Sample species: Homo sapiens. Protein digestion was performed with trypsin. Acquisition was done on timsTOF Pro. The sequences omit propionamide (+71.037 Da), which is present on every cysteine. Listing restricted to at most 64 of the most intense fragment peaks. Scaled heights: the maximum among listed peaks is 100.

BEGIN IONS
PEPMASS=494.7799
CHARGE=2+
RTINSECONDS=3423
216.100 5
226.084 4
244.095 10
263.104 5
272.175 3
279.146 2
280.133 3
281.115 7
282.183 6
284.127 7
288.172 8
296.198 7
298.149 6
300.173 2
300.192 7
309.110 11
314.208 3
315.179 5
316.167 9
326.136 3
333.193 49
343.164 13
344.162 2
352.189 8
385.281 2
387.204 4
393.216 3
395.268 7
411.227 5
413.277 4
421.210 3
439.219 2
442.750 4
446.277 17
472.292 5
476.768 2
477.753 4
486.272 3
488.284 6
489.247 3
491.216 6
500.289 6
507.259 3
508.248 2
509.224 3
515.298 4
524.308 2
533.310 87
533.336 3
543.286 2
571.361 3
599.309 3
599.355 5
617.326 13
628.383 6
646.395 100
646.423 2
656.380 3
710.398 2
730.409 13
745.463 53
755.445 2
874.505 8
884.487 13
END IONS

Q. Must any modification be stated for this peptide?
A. No modifications to list.

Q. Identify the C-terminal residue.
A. K, lysine.

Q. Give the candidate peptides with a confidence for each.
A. NEVISLWK (99%)

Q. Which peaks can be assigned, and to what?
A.
a2+ 216.100
b2-H2O+ 226.084
b2+ 244.095
internal LW-CO 272.175
internal VIS-H2O 282.183
internal ISL-H2O 296.198
internal LW 300.173
internal VIS 300.192
internal ISL 314.208
y2-NH3+ 316.167
b3-NH3+ 326.136
y2+ 333.193
b3+ 343.164
internal SLW 387.204
internal VISL 413.277
b4-NH3+ 439.219
y3+ 446.277
internal ISLW 500.289
y4-H2O+ 515.298
y4+ 533.310
y5-H2O+ 628.383
y5+ 646.395
y6+ 745.463
y7+ 874.505

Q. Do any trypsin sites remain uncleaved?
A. No, none.